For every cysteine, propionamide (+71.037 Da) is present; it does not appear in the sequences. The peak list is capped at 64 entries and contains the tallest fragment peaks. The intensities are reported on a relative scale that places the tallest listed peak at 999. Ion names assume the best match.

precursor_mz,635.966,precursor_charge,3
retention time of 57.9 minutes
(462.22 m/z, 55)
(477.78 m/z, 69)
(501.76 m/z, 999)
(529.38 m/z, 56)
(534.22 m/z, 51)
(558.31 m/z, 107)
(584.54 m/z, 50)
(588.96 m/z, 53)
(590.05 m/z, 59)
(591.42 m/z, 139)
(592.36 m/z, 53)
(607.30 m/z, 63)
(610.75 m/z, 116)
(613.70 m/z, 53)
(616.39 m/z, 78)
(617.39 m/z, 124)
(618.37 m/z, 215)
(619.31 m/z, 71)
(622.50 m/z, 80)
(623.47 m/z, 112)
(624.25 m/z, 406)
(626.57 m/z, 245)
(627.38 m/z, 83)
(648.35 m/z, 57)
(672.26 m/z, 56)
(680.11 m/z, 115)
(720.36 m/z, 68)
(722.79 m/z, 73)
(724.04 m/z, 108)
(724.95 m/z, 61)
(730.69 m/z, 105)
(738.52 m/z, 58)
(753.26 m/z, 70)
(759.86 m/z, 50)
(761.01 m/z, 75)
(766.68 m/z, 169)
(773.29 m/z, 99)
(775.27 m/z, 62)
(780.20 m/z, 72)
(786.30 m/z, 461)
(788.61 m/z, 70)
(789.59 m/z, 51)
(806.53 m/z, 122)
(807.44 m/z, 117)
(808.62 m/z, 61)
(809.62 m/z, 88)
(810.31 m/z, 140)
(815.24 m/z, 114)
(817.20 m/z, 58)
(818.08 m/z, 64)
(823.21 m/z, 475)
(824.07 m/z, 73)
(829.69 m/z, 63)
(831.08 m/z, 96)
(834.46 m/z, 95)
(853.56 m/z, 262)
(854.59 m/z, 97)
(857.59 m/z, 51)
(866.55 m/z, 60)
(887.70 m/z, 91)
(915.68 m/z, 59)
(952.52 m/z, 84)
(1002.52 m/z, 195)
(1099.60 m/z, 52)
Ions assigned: b7+ at 853.56 | y5+ at 591.42 | b7+ isotope at 854.59 | b14++ at 831.08 | b8+ at 952.52 | y8++ at 477.78 | y6+ at 720.36 | b15++ at 866.55 | y4+ at 462.22 | y5+ isotope at 592.36 | b9+ at 1099.60
Leading candidate: IYTFQAEVFSEEESAR
Probability correct: 99%
Competing matches: none close
Modified residues: none; Chemical formula: C85H124N20O30; Intensity explained: 13%; Cleavages seen: 8 of 15; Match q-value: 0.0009; Observed mass: 1904.876 Da

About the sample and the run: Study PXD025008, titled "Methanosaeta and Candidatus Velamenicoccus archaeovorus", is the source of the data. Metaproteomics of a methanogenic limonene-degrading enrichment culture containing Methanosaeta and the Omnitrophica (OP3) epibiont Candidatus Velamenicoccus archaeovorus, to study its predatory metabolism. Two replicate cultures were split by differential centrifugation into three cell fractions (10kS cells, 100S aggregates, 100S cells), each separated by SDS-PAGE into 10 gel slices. Sample details: run type: fraction series; organism: Methanosaeta and Candidatus Velamenicoccus archaeovorus (enrichment culture); material: cells; medium: methanogenic medium with limonene as carbon source; fraction: gel slice 10. Protease: trypsin. Instrument: LTQ Orbitrap Velos (fragmentation by CID). The fragment scans are low resolution (about ±0.5 m/z).